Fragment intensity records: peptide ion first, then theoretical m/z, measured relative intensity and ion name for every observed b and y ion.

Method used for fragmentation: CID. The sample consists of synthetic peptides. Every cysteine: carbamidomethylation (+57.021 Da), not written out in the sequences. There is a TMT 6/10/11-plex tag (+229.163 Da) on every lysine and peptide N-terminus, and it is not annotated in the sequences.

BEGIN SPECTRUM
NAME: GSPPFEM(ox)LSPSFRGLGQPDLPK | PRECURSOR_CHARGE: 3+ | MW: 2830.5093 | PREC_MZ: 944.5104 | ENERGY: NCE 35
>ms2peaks
(1123.56,100) (b19++)
(586.41,50) (y3)
(473.33,21) (y2)
(798.49,21) (y5)
(1180.10,21) (b20++)
(1229.65,21) (y20++)
(376.28,14) (y1)
(820.97,14) (y13++)
(844.44,14) (b6)
(1017.52,14) (b17++)
(926.55,7) (y6)
(994.55,7) (y16++)
(1181.13,7) (y19++)
END SPECTRUM

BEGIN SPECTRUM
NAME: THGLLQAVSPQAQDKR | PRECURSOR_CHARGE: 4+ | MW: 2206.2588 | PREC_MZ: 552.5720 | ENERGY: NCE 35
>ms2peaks
(664.88,100) (y10++)
(629.36,94) (y9++)
(440.27,73) (b6++)
(579.83,69) (y8++)
(728.91,61) (y11++)
(536.31,60) (y7++)
(475.78,57) (b7++)
(525.30,48) (b3)
(319.69,35) (b4++)
(376.24,31) (b5++)
(638.38,23) (b4)
(751.47,17) (b5)
(523.97,13) (y12+++)
(532.38,13) (y2)
(468.28,9) (b2)
(263.15,8) (b3++)
(568.83,8) (b9++)
(785.45,8) (y12++)
(266.69,6) (y2++)
(580.67,6) (y14+++)
(617.36,5) (b10++)
(357.88,4) (y7+++)
(486.27,4) (y11+++)
(487.78,4) (y6++)
(647.40,4) (y3)
(678.39,4) (b15+++)
(234.64,3) (b2++)
(386.89,3) (y8+++)
(423.75,3) (y5++)
(838.45,3) (b14++)
(443.59,2) (y10+++)
(561.66,2) (y13+++)
(716.91,2) (b12++)
(879.52,2) (b6)
(175.12,1) (y1)
(419.91,1) (y9+++)
(780.94,1) (b13++)
(841.99,1) (y13++)
(950.56,1) (b7)
END SPECTRUM

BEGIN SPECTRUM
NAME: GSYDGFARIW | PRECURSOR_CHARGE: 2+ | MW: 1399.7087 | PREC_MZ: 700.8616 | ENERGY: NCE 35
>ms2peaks
(652.31,100) (b4)
(749.41,93) (y6)
(542.27,46) (b8++)
(598.82,13) (b9++)
(856.40,10) (b6)
(927.44,7) (b7)
(709.34,5) (b5)
(432.72,4) (y7++)
(537.29,4) (b3)
(545.32,4) (y4)
(374.22,3) (b2)
(864.44,3) (y7)
(287.19,2) (b1)
(346.70,2) (y5++)
(474.28,2) (y3)
(1027.50,2) (y8)
(1114.53,2) (y9)
(318.18,1) (y2)
END SPECTRUM

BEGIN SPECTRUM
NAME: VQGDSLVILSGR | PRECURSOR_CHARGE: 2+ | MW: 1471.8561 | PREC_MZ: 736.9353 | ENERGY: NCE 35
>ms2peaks
(844.53,100) (y8)
(629.35,92) (b4)
(1144.63,55) (y11)
(928.53,50) (b7)
(1041.61,32) (b8)
(1016.57,31) (y10)
(829.46,29) (b6)
(329.24,28) (b1)
(457.30,19) (b2)
(716.38,17) (b5)
(1154.70,15) (b9)
(545.34,12) (y5)
(432.26,9) (y4)
(644.41,8) (y6)
(959.55,7) (y9)
(1298.75,7) (b11)
(319.17,5) (y3)
(514.32,5) (b3)
(757.49,5) (y7)
(1241.73,4) (b10)
(232.14,1) (y2)
END SPECTRUM

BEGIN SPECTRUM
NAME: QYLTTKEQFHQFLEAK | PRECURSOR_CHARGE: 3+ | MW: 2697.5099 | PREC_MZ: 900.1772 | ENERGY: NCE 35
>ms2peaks
(867.98,100) (b10++)
(836.47,21) (b5)
(1126.61,14) (b14++)
(799.45,13) (b9++)
(932.01,12) (b11++)
(1005.55,12) (b12++)
(1171.15,12) (y15++)
(689.44,10) (y4)
(376.28,9) (y1)
(447.31,9) (y2)
(964.57,9) (y6)
(661.89,8) (b7++)
(725.92,7) (b8++)
(1033.08,7) (y13++)
(1101.63,7) (y7)
(576.36,6) (y3)
(1089.62,6) (y14++)
(1162.13,6) (b15++)
(1062.09,5) (b13++)
(358.23,4) (b1)
(521.29,4) (b2)
(634.38,4) (b3)
(982.55,4) (y12++)
(735.42,3) (b4)
(1248.69,3) (y8)
(597.37,2) (b6++)
(1193.73,2) (b6)
(1322.77,2) (b7)
(1376.75,2) (y9)
(1450.83,2) (b8)
(1597.90,2) (b9)
(551.32,1) (y7++)
(753.40,1) (y10++)
(1505.80,1) (y10)
END SPECTRUM

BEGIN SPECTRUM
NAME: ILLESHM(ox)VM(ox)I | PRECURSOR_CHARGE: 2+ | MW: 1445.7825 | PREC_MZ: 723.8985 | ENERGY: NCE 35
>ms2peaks
(658.35,100) (b9++)
(584.83,63) (b8++)
(535.30,43) (b7++)
(698.46,22) (b4)
(922.56,13) (b6)
(749.33,11) (y6)
(461.78,10) (b6++)
(552.78,10) (y9++)
(1069.59,10) (b7)
(785.50,9) (b5)
(525.24,7) (y4)
(343.25,5) (b1)
(378.21,5) (y3)
(456.34,5) (b2)
(1168.66,5) (b8)
(279.14,4) (y2)
(569.42,4) (b3)
(662.30,4) (y5)
(1104.54,4) (y9)
(991.46,3) (y8)
(878.37,2) (y7)
(331.65,1) (y5++)
END SPECTRUM

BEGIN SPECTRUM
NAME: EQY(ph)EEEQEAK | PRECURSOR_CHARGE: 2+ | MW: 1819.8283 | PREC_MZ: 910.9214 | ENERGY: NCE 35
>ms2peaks
(833.46,100) (y5)
(1445.57,76) (b9)
(447.31,67) (y2)
(1374.53,62) (b8)
(1117.43,59) (b6)
(376.28,58) (y1)
(704.41,46) (y4)
(859.34,45) (b4)
(988.39,45) (b5)
(359.21,42) (b1)
(962.50,37) (y6)
(1245.49,29) (b7)
(730.30,28) (b3)
(576.36,26) (y3)
(1091.54,26) (y7)
(487.27,18) (b2)
(731.82,15) (y9++)
(1334.57,14) (y8)
(546.27,6) (y7++)
(1462.63,5) (y9)
(481.75,2) (y6++)
END SPECTRUM